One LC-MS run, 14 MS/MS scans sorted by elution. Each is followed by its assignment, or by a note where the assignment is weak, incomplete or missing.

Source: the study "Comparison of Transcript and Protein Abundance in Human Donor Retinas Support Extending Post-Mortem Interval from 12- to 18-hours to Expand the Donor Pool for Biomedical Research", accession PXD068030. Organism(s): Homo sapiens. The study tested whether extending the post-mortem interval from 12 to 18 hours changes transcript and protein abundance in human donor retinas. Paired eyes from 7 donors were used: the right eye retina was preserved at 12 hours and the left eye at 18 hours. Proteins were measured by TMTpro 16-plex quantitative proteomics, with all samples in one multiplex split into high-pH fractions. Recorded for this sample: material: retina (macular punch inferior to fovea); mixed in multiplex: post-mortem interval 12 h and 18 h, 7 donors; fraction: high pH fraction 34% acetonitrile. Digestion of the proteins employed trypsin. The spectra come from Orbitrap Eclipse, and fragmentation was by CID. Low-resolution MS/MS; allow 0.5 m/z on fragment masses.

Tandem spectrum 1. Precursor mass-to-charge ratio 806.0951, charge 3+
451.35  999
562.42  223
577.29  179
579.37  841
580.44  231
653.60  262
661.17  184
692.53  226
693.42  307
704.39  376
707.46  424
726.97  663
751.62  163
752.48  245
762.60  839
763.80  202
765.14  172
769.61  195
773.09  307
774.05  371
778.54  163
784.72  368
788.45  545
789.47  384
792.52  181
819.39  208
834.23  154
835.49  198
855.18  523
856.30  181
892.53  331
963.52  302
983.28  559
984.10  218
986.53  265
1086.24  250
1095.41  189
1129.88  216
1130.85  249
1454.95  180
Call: [+304.2071]-VTEDSDSGPLFAGGAQQK[+304.2071] at M+1
Match confidence: near certain
Monoisotopic mass: 2414.2575 Da
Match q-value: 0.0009
From protein: Retinal-specific phospholipid-transporting ATPase ABCA4 (ABCA4, P78363)
Order taken from the database: V1-D4, S5-G8, P9-L10
Annotated peaks:
mz,ion
451.35,y1
562.42,y2-NH3
579.37,y2
580.44,y2 iso1
653.60,b10^2
661.17,y10^2
707.46,y3
726.97,b11^2
762.60,b12^2
778.54,y4
819.39,b14^2
834.23,y14^2
835.49,y5
855.18,b15^2
892.53,y6
963.52,y7
983.28,b17^2
1095.41,b8

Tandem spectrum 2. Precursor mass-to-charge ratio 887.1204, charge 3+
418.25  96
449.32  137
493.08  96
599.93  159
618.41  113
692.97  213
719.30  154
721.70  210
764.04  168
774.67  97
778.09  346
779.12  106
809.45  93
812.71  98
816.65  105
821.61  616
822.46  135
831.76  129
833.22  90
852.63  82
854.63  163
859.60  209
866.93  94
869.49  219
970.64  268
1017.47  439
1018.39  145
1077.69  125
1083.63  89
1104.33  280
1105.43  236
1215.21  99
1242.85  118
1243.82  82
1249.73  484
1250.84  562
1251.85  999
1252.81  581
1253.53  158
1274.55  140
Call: [+304.2071]-C[+57.0215]K[+304.2071]PGFWGLSPSNPEGC[+57.0215]TR at M+1
Match confidence: near certain
Monoisotopic mass: 2657.3340 Da
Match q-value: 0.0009
From protein: Laminin subunit alpha-5 (LAMA5, O15230)
Order taken from the database: C1-K2, P3-F5, G7-L8, P10-N12, P13-E14, G15-T17
Annotated peaks:
mz,ion
418.25,y3-H2O
449.32,b2^2
493.08,y4
599.93,b5^2
692.97,b6^2
719.30,y6
721.70,b7^2 or y13-H2O^2
778.09,b8^2
821.61,b9^2
833.22,y7 or y15^2
869.49,a2
970.64,b12^2
1017.47,y9
1018.39,y9 iso1
1083.63,b14^2
1104.33,y10
1105.43,y10 iso1
1242.85,b17^2
1274.55,y12

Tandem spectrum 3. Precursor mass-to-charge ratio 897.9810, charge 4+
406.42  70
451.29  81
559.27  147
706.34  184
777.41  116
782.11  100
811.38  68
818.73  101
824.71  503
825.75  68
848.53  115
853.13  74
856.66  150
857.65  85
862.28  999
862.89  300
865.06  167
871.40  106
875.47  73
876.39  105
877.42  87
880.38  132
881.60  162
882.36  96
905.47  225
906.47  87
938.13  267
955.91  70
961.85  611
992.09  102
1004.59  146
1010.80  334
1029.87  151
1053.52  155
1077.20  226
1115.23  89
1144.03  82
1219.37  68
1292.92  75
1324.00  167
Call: [+304.2071]-NHGVVMPDANK[+304.2071]ENTLNQLVGAAFGAAGQR at M+1
Match confidence: very likely
Monoisotopic mass: 3586.8924 Da
From protein: Methylmalonate-semialdehyde/malonate-semialdehyde dehydrogenase [acylating], mitochondrial (ALDH6A1, Q02252)
Order taken from the database: N1-V5, P7-L15, N16-Q17, G27-R29
Annotated peaks:
mz,ion
406.42,b5^2
559.27,y6
706.34,y7
777.41,y8
811.38,b5
824.71,b17^3
848.53,y9
862.28,b18^3
905.47,y10
906.47,y10 iso1
938.13,b21^3
961.85,b22^3
1004.59,y11
1010.80,b23^3
1029.87,b24^3
1053.52,b25^3
1077.20,b26^3
1115.23,b15^2
1292.92,b18^2
1324.00,y23^2

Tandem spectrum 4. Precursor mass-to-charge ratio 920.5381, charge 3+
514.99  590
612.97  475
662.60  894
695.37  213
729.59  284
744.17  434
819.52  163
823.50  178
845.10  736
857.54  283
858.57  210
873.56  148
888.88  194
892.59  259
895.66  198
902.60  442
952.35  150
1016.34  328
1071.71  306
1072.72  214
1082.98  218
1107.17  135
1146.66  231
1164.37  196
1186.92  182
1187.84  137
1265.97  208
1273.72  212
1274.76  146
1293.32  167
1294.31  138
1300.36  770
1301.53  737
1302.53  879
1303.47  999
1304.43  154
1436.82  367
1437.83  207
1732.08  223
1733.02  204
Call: [+304.2071]-QYK[+304.2071]PVVYSN[+0.9840]TIQSLAAIVR
Match confidence: near certain
Monoisotopic mass: 2758.5878 Da
Error: +1.7 ppm
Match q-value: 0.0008
From protein: Guanine nucleotide-binding protein G(o) subunit alpha (GNAO1, P09471)
Order taken from the database: P4-V5, S8-N9, S13-V18
Annotated peaks:
mz,ion
514.99,b3^2
612.97,b5^2
662.60,b6^2
729.59,y7
744.17,b7^2
845.10,b9^2
857.54,y8
895.66,b10^2
952.35,b11^2
1016.34,b12^2
1071.71,y10
1072.72,y10 iso1
1082.98,y17^2
1107.17,b14-H2O^2
1164.37,y18^2
1186.92,y11 or b16^2
1273.72,y12
1274.76,y12 iso1
1293.32,b18^2
1436.82,y13
1437.83,y13 iso1
1732.08,y16
1733.02,y16 iso1

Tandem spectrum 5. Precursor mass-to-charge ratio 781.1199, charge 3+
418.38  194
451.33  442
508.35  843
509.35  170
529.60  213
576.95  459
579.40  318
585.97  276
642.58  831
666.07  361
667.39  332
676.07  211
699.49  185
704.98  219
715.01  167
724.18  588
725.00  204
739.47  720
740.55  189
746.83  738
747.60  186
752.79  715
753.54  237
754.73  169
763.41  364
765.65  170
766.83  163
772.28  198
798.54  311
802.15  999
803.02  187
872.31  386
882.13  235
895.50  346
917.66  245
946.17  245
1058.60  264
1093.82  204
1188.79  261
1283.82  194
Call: [+304.2071]-LPIAVN[+0.9840]GSLIYGVC[+57.0215]AGK[+304.2071]
Match confidence: likely
Annotated peaks:
mz,ion
418.38,b1
451.33,y1
508.35,y2
509.35,y2 iso1
529.60,b8^2
576.95,b9-H2O^2
579.40,y3
585.97,b9^2
642.58,b10^2
699.49,b4
715.01,y11^2 or b11-H2O^2
724.18,b11^2
739.47,y4
740.55,y4 iso1
752.79,b12^2
772.28,y12^2
798.54,b5
802.15,b13^2
882.13,b14^2
895.50,y6
917.66,b15^2
946.17,b16^2
1058.60,y7
1283.82,b10

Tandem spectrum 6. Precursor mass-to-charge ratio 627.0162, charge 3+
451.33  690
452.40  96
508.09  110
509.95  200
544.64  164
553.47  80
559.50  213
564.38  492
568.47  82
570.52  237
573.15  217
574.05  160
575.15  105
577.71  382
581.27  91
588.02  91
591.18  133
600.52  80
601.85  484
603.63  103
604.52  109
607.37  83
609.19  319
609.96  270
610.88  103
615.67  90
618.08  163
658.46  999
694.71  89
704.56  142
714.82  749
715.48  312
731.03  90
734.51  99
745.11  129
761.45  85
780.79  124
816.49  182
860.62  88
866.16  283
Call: [+304.2071]-LEIAGMVVGQWAGSR at M+1
Match confidence: long shot
Annotated peaks:
mz,ion
509.95,b7^2
559.50,b8^2
588.02,b9^2
731.03,y14^2
745.11,b11^2
761.45,y7
860.62,y8

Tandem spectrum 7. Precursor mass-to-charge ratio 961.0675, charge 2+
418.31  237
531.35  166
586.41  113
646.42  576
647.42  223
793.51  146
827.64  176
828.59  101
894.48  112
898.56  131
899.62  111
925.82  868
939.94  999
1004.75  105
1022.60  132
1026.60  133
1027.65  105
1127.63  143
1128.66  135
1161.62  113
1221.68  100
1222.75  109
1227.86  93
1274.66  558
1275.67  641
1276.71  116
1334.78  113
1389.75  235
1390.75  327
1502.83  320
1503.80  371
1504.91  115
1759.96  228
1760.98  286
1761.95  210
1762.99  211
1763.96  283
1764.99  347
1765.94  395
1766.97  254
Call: [+304.2071]-LLDFTQAQILQGLR at M+1
Match confidence: near certain
Monoisotopic mass: 1919.1165 Da
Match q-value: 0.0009
From protein: NBAS subunit of NRZ tethering complex (NBAS, A2RRP1)
Order taken from the database: L10-R14
Annotated peaks:
mz,ion
418.31,b1
531.35,b2
586.41,y5
646.42,b3
647.42,b3 iso1
793.51,b4
827.64,y7
828.59,y7 iso1
894.48,b5
898.56,y8
1022.60,b6
1026.60,y9
1027.65,y9 iso1
1127.63,y10
1221.68,b8
1274.66,y11
1334.78,b9
1389.75,y12
1502.83,y13
1503.80,y13 iso1

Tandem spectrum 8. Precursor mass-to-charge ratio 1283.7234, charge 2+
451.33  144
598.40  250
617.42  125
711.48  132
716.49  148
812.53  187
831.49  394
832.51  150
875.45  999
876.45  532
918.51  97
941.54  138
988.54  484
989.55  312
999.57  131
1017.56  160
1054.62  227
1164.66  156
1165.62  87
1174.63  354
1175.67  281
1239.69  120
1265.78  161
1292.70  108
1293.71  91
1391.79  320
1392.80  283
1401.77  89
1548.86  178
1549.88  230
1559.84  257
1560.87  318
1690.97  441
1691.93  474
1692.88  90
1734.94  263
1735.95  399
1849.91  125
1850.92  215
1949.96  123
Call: [+304.2071]-QALVDSVFQVSVLPGNVGYLR at M+1
Match confidence: near certain
Monoisotopic mass: 2564.4287 Da
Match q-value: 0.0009
From protein: Retinol-binding protein 3 (RBP3, P10745)
Order taken from the database: Q1-L3, S11-V12, P14-G18, Y19-R21
Annotated peaks:
mz,ion
451.33,y3
617.42,b3
716.49,b4
831.49,b5
832.51,b5 iso1
875.45,y8
876.45,y8 iso1
918.51,b6
988.54,y9
989.55,y9 iso1
999.57,b7-H2O
1017.56,b7
1164.66,b8
1165.62,b8 iso1
1174.63,y11
1175.67,y11 iso1
1292.70,b9
1293.71,b9 iso1
1391.79,b10
1392.80,b10 iso1
1401.77,y13
1548.86,y14
1549.88,a12
1559.84,b12-H2O
1560.87,b12-NH3
1690.97,b13
1691.93,b13 iso1
1734.94,y16
1849.91,y17

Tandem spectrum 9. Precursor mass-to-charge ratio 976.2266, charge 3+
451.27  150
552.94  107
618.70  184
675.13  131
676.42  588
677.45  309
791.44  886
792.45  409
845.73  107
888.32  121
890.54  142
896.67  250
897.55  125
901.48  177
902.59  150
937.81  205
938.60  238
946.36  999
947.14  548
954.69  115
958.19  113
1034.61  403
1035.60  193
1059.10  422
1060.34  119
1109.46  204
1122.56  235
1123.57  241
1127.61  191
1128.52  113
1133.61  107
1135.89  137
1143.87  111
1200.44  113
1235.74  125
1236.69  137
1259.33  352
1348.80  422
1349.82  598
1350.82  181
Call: [+304.2071]-IFTLETILISNNQVGSVDPQK[+304.2071] at M+2
Match confidence: very likely
Monoisotopic mass: 2923.6516 Da
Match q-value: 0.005
From protein: Leucine-rich repeat-containing protein 40 (LRRC40, Q9H9A6)
Order taken from the database: I1-I7, S10-Q13, G15-S16, P19-Q20
Annotated peaks:
mz,ion
451.27,y1
675.13,b9^2
676.42,y3
677.45,y3 iso1
791.44,y4
792.45,y4 iso1
845.73,y13^2
890.54,y5
896.67,b13^2
946.36,b14^2
1034.61,y7
1035.60,y7 iso1
1122.56,b7
1133.61,y8
1235.74,b8
1348.80,b9

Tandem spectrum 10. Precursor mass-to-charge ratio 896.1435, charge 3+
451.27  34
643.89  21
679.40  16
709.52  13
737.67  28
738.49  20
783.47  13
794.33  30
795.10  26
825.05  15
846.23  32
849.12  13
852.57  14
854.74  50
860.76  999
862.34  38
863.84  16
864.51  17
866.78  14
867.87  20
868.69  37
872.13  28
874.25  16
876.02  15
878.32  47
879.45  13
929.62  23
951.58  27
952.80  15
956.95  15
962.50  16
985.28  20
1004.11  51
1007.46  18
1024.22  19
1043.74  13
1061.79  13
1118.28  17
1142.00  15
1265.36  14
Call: [+304.2071]-VDYM[+15.9949]GSSILMGIFSNADLK[+304.2071] at M+1
Match confidence: likely
Next best: [+304.2071]-VDYMGSSILM[+15.9949]GIFSNADLK[+304.2071] at M+1, long shot
Positional isomers that this scan does not fully resolve.
From protein: Bridge-like lipid transfer protein family member 1 (BLTP1, Q2LD37)
Annotated peaks, assuming the first:
mz,ion
451.27,y1
643.89,b9^2
794.33,b12^2
951.58,y6
1004.11,b16^2

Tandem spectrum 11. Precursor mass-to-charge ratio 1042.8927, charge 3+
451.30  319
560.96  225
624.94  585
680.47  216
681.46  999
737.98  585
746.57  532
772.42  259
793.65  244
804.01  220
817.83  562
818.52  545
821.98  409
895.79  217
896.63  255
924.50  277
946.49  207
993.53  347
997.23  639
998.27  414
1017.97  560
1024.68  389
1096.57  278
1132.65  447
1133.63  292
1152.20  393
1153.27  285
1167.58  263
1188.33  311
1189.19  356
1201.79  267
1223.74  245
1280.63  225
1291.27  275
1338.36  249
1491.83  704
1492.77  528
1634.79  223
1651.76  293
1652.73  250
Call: [+304.2071]-EYHC[+57.0215]LLQLLC[+57.0215]PDFPLELTQK[+304.2071] at M+1
Match confidence: very likely
Monoisotopic mass: 3124.6586 Da
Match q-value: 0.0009
From protein: Centriolar satellite-associated tubulin polyglutamylase complex regulator 1 (CSTPP1, Q9H6J7)
Order taken from the database: E1-L6, P11-F13, P14-E16, T18-Q19
Annotated peaks:
mz,ion
451.30,y1
560.96,b6^2
624.94,b7^2
680.47,y3
681.46,b8^2
737.98,b9^2
746.57,y10^2
793.65,y4
817.83,b10^2
997.23,b13^2
1132.65,y7
1133.63,y7 iso1
1167.58,b16^2
1223.74,b17^2
1338.36,b19^2
1491.83,y10
1492.77,y10 iso1
1634.79,b10
1651.76,y11
1652.73,y11 iso1

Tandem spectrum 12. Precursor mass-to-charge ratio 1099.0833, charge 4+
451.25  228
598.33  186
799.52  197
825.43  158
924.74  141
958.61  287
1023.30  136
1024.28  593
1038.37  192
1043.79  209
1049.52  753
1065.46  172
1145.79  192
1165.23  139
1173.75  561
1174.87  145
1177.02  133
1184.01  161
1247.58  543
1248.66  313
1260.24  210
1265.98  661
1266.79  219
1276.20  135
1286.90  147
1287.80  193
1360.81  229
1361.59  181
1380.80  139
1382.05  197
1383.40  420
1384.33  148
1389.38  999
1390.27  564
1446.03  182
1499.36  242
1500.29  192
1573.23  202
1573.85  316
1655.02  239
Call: [+304.2071]-VLVQTLC[+57.0215]EPASIGFNIGDVQVMAHLPDVC[+57.0215]VNLM[+15.9949]K[+304.2071] at M+1
Match confidence: very likely
Monoisotopic mass: 4391.3011 Da
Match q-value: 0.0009
From protein: DNA-dependent protein kinase catalytic subunit (PRKDC, P78527)
Order taken from the database: V1-L6, C7-E8, P9-S11, F14-I16, G17-V19, Q20-L25, P26-V28, C29-V30, N31-L32
Annotated peaks:
mz,ion
451.25,y1
598.33,y2
825.43,y4
924.74,y5 or y13^2
958.61,b6
1024.28,b16^2
1038.37,y15^2
1049.52,y26^3
1173.75,y18^2
1247.58,b8
1248.66,b8 iso1
1360.81,y21^2
1389.38,y22^2
1446.03,y23^2
1499.36,b25^2
1573.23,y26^2
1655.02,b28^2

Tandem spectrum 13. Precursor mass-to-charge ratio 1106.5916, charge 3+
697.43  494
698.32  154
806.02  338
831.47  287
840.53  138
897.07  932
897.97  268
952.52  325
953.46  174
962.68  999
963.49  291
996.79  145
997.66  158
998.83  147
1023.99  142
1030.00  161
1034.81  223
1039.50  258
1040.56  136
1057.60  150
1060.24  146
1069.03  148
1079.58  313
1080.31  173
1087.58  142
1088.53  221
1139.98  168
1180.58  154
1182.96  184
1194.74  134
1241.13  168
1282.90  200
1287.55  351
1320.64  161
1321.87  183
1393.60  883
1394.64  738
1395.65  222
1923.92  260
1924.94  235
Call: [+304.2071]-VGYWAEGLTLDTSLIPWASPSAGPLPASR at M+1
Match confidence: toss-up
Annotated peaks:
mz,ion
697.43,y7 or y14^2
806.02,b12^2
897.07,b14-H2O^2
952.52,y10
953.46,y10 iso1
962.68,b15^2
1039.50,y11
1040.56,y11 iso1
1060.24,y21-H2O^2
1069.03,y21^2
1139.98,b18^2
1180.58,b8
1182.96,b19^2
1393.60,y14
1923.92,b15
1924.94,b15 iso1

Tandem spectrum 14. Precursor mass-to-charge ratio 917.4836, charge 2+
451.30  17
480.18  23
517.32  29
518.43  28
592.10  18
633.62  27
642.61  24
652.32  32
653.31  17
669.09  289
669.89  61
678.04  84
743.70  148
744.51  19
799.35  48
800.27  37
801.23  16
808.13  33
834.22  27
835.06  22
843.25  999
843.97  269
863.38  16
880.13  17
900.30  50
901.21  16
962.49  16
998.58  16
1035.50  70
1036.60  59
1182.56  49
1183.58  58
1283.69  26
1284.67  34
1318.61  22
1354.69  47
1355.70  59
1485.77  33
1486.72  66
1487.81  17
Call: [+304.2071]-LVYQNIFTAMQAM
Match confidence: very likely
Monoisotopic mass: 1832.9490 Da
Error: +2.0 ppm
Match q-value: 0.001
Order taken from the database: L1-V2, Y3-I6, Q11-M13
Annotated peaks:
mz,ion
480.18,y4
517.32,b2
799.35,y7
1035.50,b6
1182.56,b7
1283.69,b8
1354.69,b9
1485.77,b10